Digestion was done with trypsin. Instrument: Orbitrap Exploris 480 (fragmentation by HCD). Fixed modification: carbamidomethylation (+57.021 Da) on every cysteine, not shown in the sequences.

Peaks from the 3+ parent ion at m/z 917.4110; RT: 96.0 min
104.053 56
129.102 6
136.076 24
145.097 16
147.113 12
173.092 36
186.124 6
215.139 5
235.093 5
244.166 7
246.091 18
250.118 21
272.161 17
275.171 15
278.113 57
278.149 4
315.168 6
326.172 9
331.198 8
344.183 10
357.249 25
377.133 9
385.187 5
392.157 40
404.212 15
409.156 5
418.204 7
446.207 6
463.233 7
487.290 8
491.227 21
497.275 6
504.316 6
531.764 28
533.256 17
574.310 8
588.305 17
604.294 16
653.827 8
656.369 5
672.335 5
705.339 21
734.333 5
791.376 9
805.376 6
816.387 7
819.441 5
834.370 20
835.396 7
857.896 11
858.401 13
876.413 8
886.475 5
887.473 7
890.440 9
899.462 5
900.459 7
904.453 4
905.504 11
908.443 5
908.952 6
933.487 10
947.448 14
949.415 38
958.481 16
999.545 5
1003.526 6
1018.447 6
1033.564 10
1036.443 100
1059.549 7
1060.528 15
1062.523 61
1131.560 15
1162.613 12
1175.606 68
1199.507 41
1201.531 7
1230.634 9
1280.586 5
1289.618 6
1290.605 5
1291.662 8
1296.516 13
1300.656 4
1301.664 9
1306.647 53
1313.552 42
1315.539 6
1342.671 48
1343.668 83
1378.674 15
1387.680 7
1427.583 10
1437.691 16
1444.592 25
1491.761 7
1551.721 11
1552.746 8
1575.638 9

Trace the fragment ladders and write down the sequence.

A neutral mass of 2749.211 Da follows from the precursor at m/z 917.4110 with charge 3+.

With water plus a proton (19.018) as the starting point, the y ladder from the C-terminus reads:
y1 147.113: +128.095 = K
y ion 275.171: +128.058 = a gap consistent with Q, or A + G
y ion 404.212: +129.041 = E
y ion 533.256: +129.044 = E
y ion 604.294: +71.038 = A
y ion 705.339: +101.045 = T
y ion 949.415: +244.076 = a gap consistent with D + E, or M(+15.99) + P
y ion 1036.443: +87.028 = S
y ion 1199.507: +163.064 = Y
y ion 1313.552: +114.045 = N
y ion 1444.592: +131.040 = M
y ion 1575.638: +131.046 = M
Going from the last y ion to the whole peptide (MH+): 1174.58 = a gap, not read here

b ladder as read from the N-terminus, with a proton (1.007) as the base:
b2 173.092: +172.085 = a gap consistent with A + T
b3 272.161: +99.069 = V
b ion 656.369: +384.208 = a gap, not read here
b ion 819.441: +163.072 = Y
b ion 933.487: +114.046 = N
b ion 1062.523: +129.036 = E
b ion 1175.606: +113.083 = L/I
b ion 1306.647: +131.041 = M
b ion 1437.691: +131.044 = M
b ion 1551.721: +114.030 = N

So far the sequence reads <gap 172.085>V<gap 384.208>YNELMMNYS<gap 244.076>TAEE<gap 128.058>K, with masses in place of the unread parts. I and L are not distinguished.

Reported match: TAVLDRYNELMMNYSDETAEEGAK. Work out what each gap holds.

The gap of 172.085 is TA, calculated 172.085.
The gap of 384.208 is LDR, calculated 384.212.
The gap of 244.076 is DE, calculated 244.070.
The gap of 128.058 is GA, calculated 128.059.
The peptide's calculated mass is 2749.221 Da.

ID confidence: 99%
Annotated peaks: 104.053 (Imm-M), 129.102 (y1-H2O), 136.076 (Imm-Y), 145.097 (a2), 147.113 (y1), 173.092 (b2), 244.166 (a3), 246.091 (internal MN), 272.161 (b3), 275.171 (y3), 377.133 (internal MMN), 404.212 (y4), 409.156 (internal MNY), 531.764 (b9(2+)), 533.256 (y5), 588.305 (b10(2+)), 604.294 (y6), 653.827 (b11(2+)), 656.369 (b6), 705.339 (y7), 819.441 (b7), 857.896 (b14(2+)), 858.401 (b14(2+) isotope), 933.487 (b8), 949.415 (y9), 1036.443 (y10), 1062.523 (b9), 1175.606 (b10), 1199.507 (y11), 1289.618 (b11-NH3), 1296.516 (y12-NH3), 1306.647 (b11), 1313.552 (y12), 1437.691 (b12), 1444.592 (y13), 1551.721 (b13), 1575.638 (y14)
Probably co-isolated: NYNVPWTPVTADNVDK, charge 2, m/z 916.94; its peaks: 278.113 (b2), 392.157 (b3), 491.227 (b4), 958.481 (y9), 1342.671 (y12)